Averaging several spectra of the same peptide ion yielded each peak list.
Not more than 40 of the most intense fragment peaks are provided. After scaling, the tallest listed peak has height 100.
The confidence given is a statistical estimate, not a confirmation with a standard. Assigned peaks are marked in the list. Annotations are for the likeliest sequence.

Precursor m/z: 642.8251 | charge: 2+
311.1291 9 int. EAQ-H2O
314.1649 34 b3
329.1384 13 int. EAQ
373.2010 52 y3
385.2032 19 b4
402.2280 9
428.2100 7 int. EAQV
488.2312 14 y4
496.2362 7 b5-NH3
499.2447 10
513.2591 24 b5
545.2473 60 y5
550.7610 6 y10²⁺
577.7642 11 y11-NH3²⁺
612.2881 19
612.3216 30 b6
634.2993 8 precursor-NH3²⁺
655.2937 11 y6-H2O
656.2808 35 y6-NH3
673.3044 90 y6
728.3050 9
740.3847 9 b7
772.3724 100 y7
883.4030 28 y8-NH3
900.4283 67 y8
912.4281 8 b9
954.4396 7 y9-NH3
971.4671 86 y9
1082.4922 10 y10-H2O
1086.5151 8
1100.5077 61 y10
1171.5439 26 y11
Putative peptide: LAEAQVQGDPEK
Estimated confidence: 99%
Alternatives: none in contention
Modified residues: none; Monoisotopic mass: 1283.6357 Da; Explained intensity: 94%

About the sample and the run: The sample under study is from Zea mays. Note that fragmentation was by CID.